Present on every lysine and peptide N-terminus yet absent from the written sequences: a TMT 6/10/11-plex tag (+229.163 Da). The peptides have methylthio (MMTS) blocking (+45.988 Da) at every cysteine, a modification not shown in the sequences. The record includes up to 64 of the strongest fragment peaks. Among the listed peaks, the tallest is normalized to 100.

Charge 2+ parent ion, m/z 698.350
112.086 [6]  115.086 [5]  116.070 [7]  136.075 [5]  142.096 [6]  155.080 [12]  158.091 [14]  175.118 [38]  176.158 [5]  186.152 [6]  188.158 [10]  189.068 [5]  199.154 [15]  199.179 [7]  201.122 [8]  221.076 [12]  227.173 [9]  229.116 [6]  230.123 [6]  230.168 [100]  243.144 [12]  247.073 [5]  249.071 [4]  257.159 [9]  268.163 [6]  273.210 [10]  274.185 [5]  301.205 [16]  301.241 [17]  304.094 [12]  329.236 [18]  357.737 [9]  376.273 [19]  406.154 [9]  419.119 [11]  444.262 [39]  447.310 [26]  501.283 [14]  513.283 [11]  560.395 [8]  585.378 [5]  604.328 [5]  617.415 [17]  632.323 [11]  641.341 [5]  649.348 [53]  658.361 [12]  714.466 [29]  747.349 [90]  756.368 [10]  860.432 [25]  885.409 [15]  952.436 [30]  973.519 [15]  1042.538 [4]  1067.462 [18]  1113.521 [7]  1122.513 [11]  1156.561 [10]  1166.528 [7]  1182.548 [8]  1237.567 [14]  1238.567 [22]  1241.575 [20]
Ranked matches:
1. VDGMDILCVR 99%
Explained intensity: 62% | Backbone bonds with an ion: 9 of 9 | Order taken from the database: none
Peak annotations:
112.086,imm R-NH3
158.091,y1-NH3
175.118,y1
189.068,internal GM
199.179,internal IL-CO
201.122,internal DI-CO
221.076,internal CV-CO
227.173,internal IL
229.116,internal DI
230.168,cleaved tag
247.073,internal MD
249.071,internal CV
257.159,y2-NH3
274.185,y2
301.241,a1
304.094,internal DGM
329.236,b1
406.154,y3-NH3
419.119,internal DGMD
444.262,b2
501.283,b3
604.328,a4
632.323,b4
649.348,y5
747.349,b5
860.432,b6
952.436,y8
973.519,b7
1067.462,y9
1122.513,b8

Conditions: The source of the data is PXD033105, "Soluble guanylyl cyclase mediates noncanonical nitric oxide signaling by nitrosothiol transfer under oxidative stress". Species in the dataset: Mus musculus and Rattus norvegicus. Enzyme used for proteolysis: trypsin. Acquired on Q Exactive HF.